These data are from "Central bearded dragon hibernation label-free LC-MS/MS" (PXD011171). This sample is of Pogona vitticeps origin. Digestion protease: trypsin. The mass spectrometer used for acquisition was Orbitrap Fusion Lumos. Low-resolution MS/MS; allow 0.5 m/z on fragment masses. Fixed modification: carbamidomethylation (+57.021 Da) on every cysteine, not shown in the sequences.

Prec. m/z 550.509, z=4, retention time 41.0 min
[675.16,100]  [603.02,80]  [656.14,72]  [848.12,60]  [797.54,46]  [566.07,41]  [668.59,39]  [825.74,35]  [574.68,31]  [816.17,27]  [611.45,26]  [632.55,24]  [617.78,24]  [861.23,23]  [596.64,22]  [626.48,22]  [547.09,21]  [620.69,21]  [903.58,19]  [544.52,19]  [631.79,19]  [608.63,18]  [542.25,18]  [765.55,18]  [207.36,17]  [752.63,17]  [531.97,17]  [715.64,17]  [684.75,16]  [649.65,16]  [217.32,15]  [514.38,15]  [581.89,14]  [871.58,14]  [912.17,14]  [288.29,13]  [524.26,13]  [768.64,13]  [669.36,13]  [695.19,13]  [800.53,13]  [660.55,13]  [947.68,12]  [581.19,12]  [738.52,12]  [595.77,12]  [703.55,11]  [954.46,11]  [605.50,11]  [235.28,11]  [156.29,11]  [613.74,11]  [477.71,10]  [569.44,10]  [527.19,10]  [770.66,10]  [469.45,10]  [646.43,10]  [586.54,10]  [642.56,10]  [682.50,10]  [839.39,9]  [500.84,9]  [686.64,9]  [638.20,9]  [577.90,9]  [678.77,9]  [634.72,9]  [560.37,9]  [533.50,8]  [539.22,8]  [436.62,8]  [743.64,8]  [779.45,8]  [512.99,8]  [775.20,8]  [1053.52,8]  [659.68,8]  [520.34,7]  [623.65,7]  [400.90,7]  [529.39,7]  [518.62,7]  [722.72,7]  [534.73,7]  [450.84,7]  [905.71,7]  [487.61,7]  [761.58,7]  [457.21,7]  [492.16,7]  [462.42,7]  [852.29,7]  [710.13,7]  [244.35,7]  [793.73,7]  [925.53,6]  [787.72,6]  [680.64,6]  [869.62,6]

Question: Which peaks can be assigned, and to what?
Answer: {"y(15)^2": 848.12, "y(14)^2": 797.54, "y(15)^3": 566.07, "b(16)^2": 871.58, "y(16)^2": 912.17, "y(17)^2": 947.68, "y(10)^2": 595.77, "y(8)": 954.46, "y(9)": 1053.52}

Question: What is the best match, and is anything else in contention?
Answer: FSAAQTGM(+15.99)QAHVWRPGSSQH (99%)

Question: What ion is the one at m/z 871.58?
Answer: It is b(16)^2 at m/z 871.58: the first 16 residues (FSAAQTGMQAHVWRPG), charge 2+.